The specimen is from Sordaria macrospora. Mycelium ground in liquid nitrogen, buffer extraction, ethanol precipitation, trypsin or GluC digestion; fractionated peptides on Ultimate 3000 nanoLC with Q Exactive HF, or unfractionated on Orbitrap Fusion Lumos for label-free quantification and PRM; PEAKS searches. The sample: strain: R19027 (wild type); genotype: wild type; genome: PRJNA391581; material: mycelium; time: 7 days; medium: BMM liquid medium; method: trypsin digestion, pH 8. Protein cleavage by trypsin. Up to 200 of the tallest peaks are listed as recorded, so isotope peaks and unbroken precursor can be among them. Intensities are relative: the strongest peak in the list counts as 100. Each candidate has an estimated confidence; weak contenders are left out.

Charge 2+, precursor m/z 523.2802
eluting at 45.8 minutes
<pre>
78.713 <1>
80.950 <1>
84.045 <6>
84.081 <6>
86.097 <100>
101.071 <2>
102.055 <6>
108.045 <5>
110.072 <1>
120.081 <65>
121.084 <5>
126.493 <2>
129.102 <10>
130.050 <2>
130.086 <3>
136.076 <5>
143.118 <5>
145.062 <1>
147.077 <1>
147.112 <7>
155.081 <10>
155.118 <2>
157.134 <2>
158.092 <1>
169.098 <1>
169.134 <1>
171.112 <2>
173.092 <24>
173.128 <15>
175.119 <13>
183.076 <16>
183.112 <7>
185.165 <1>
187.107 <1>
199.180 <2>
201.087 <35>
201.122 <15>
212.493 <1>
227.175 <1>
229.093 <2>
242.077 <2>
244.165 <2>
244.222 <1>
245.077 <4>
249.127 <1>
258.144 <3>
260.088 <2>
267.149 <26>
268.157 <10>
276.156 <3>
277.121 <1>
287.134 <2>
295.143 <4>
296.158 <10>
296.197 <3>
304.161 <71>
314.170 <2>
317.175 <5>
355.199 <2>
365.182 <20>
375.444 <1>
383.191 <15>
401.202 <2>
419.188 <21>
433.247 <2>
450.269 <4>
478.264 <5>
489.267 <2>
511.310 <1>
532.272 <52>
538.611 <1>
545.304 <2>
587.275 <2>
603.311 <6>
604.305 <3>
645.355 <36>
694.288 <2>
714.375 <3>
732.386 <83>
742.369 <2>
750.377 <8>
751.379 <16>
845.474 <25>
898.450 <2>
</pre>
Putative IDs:
* EALSLLDER	0.99
Elemental formula: C44H76N12O17
Calculated mass: 1044.5451 Da
Mass error: +0.7 ppm
Intensity explained: 66%
Protein match: Conserved oligomeric Golgi complex subunit 6 (SMACR_08311, A0A8S8ZN61)
Protein positions: 64-72
Protein's organism: Sordaria macrospora
Neutral mass: 1044.546 Da
Order taken from the database: E1-A2
Interpreted peaks:
175.12: y1
304.16: y2
419.19: y3
532.27: y4
645.36: y5
732.39: y6
845.47: y7
201.09: b2
314.17: b3
401.20: b4
158.09: y1-NH3
287.13: y2-NH3
714.38: y6-H2O
183.08: b2-H2O
296.16: b3-H2O
383.19: b4-H2O
102.06: a1
173.09: a2
173.13: internal-LS-CO
183.11: internal-LS-H2O
199.18: internal-LL-CO
201.12: internal-LS
227.18: internal-LL
245.08: internal-DE
84.05: imm E-H2O
86.10: imm L/I